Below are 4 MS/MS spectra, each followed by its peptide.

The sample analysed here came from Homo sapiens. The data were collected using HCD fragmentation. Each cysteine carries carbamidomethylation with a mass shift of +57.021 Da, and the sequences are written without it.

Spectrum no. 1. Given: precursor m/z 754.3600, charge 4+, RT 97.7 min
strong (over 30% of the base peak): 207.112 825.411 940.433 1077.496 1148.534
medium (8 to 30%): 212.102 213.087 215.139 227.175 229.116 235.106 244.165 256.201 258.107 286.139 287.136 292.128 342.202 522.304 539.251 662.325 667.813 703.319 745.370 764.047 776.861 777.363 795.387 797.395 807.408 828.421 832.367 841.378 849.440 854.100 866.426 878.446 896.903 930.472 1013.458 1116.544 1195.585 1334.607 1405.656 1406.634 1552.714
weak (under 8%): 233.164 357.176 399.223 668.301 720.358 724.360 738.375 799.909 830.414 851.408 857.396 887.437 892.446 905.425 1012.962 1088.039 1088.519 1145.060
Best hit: (ac)-MALRNKSFGSAQEFAWAHDSSEYAIR
Estimated confidence: probable, 90%
Calculated monoisotopic mass: 3013.4141 Da; Cleavages seen: 12 of 25; Taxon: Homo sapiens; Observed mass: 3013.411 Da; Residues whose order the peaks leave open: M1-F8, G9-A11, S21-E22, Y23-R26
Matched peaks: SF-CO internal = 207.112, y10 = 1148.534, y9 = 1077.496, y8 = 940.433, y7 = 825.411, y11 = 1334.607, SF internal = 235.106, y18++ isotope = 1013.458, y9++ = 539.251, y12 = 1405.656, QE internal = 258.107, y4 = 522.304, y7-H2O = 807.408, b10-H2O = 1116.544, SFG internal = 292.128, y12++ = 703.319, y14++ = 841.378, y13++ isotope = 777.363, y13 = 1552.714, y15-NH3++ = 896.903, y14-H2O++ = 832.367, y11++ = 667.813, y13++ = 776.861, SAQ internal = 287.136, y6-H2O = 720.358, y15++ = 905.425, y6 = 738.375, y18++ = 1012.962

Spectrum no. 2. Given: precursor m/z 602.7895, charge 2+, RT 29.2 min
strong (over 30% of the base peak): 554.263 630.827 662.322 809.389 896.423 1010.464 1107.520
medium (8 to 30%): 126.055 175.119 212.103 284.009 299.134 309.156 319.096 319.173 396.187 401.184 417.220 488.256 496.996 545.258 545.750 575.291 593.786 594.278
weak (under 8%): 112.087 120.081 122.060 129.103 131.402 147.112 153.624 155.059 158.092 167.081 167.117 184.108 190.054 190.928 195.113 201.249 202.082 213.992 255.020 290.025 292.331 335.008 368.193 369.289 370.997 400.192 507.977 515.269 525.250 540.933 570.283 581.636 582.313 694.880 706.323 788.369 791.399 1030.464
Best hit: PPNSFSSAGGQR
Estimated confidence: confident, 99%
Calculated monoisotopic mass: 1203.5632 Da; Cleavages seen: 9 of 11; Taxon: Homo sapiens; Observed mass: 1203.564 Da; Residues whose order the peaks leave open: G9-Q11
Matched peaks: y11++ = 554.263, y11 = 1107.520, y10 = 1010.464, y7 = 662.322, y9 = 896.423, y8 = 809.389, PN internal = 212.103, parent-NH3++ = 594.278, parent-H2O++ = 593.786, y6 = 575.291, y11-H2O++ = 545.258, y11-NH3++ = 545.750, y4 = 417.220, PNS internal = 299.134, b4 = 396.187, b3 = 309.156, y1 = 175.119, y5 = 488.256, b2 = 195.113, b11 = 1030.464, imm F = 120.081, b5-H2O = 525.250, PN-CO internal = 184.108, a4 = 368.193, a2 = 167.117, y4-NH3 = 400.192, y1-NH3 = 158.092, NS internal = 202.082, imm R-NH3 = 112.087

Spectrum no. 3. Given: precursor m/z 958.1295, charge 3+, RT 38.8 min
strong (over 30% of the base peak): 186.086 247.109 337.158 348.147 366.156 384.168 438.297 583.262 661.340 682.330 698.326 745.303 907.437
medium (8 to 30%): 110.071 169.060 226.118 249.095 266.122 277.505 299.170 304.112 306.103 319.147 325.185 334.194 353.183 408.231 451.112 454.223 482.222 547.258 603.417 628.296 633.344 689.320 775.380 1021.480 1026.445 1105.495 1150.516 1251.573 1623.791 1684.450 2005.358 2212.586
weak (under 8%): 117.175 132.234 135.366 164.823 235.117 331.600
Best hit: ANLAEIQHQSTSDLLTENPQVAQHPM
Estimated confidence: probable, 90%
Calculated monoisotopic mass: 2871.3821 Da; Cleavages seen: 11 of 25; Taxon: Homo sapiens; Observed mass: 2871.367 Da; Residues whose order the peaks leave open: A1-N2, A4-D13, P19-Q20, A22-Q23, P25-M26
Matched peaks: y8 = 907.437, y2 = 247.109, PQVAQH internal = 661.340, y5 = 583.262, y3 = 384.168, y3-H2O = 366.156, b2 = 186.086, b13++ = 698.326, AQH internal = 337.158, y6 = 682.330, PQV internal = 325.185, imm H = 110.071, b3 = 299.170, y8++ = 454.223, y9 = 1021.480, QH internal = 266.122, PQ internal = 226.118, y10 = 1150.516, y11 = 1251.573, b4-NH3 = 353.183, b2-NH3 = 169.060, b13-H2O++ = 689.320, TSD internal = 304.112, b5-NH3 = 482.222, HP internal = 235.117

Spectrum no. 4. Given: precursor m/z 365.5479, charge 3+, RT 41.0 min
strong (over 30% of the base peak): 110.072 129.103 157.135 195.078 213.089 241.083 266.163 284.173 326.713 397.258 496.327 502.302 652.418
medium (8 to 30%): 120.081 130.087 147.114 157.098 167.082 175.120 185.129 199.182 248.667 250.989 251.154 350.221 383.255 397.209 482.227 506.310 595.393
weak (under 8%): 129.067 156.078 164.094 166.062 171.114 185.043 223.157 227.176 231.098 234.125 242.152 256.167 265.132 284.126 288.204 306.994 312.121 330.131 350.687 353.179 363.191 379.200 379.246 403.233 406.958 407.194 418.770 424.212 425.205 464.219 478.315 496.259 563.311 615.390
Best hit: EEALGVVLHK
Estimated confidence: confident, 99%
Calculated monoisotopic mass: 1093.6132 Da; Cleavages seen: 8 of 9; Taxon: Homo sapiens; Observed mass: 1093.622 Da; Residues whose order the peaks leave open: none
Matched peaks: y6 = 652.418, y4 = 496.327, AL-CO internal = 157.135, y2 = 284.173, y3 = 397.258, y1-H2O = 129.103, y6++ = 326.713, y2-H2O = 266.163, b2-H2O = 241.083, imm H = 110.072, VLH internal = 350.221, y4++ = 248.667, y7++ = 383.255, AL internal = 185.129, b5-H2O = 482.227, y5 = 595.393, y1 = 147.114, y1-NH3 = 130.087, GV internal = 157.098, b3-H2O = 312.121, GVV internal = 256.167, a2 = 231.098, y4-H2O = 478.315, y3-H2O = 379.246, y8++ = 418.770, b3 = 330.131, ALG internal = 242.152, b4-H2O = 425.205, LG internal = 171.114